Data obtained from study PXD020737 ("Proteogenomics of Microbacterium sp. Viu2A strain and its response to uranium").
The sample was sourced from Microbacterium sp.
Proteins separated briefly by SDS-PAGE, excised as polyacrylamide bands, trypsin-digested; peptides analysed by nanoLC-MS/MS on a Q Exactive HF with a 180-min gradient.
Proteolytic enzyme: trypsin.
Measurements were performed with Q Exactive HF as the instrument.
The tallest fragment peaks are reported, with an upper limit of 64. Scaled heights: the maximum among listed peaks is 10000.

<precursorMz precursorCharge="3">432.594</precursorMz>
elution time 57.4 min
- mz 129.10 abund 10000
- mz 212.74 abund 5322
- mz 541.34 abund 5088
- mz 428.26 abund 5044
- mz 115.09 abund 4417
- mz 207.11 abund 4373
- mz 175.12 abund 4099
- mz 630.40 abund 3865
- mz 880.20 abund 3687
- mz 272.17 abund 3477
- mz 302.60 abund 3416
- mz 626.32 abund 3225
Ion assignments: {"y1 +R": 175.12, "y2 +P": 272.17, "y4 +GV": 428.26, "y5 +I": 541.34, "a2": 115.09}
Interpretation: AALLEKEIGVPR
ID confidence: 0.90
Monoisotopic mass: 1294.7609 Da
Intensity explained: 39%
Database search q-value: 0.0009